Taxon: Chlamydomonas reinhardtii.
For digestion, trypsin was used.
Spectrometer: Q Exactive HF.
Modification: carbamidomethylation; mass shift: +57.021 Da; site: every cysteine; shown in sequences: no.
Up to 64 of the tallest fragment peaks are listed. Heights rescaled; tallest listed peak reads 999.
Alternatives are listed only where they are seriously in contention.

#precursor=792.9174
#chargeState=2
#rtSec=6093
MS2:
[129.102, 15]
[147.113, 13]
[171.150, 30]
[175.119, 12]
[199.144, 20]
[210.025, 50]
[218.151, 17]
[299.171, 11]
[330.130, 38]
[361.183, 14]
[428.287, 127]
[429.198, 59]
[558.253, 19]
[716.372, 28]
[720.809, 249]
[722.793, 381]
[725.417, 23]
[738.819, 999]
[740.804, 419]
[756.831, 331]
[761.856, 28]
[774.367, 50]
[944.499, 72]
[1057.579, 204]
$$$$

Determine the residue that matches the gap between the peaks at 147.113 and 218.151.
The residue matching the gap of 71.038 is alanine (A), residue mass 71.037.

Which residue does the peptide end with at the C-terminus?
Lysine, symbol K.

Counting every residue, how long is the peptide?
Residue count: 14.

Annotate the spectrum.
147.113 y1 +K, 218.151 y2 +A, 428.287 y4 +PL, 716.372 y6 +CQ, 944.499 y8 +DL, 1057.579 y9 +I, 199.144 b2 +VV, 429.198 b4 +DD, 129.102 y1-H2O, 171.150 a2

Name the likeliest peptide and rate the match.
VVDDVIDLCQPLAK (99%)

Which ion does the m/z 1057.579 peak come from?
m/z 1057.579 corresponds to y9, i.e. the last 9 residues (IDLCQPLAK), charge 1+.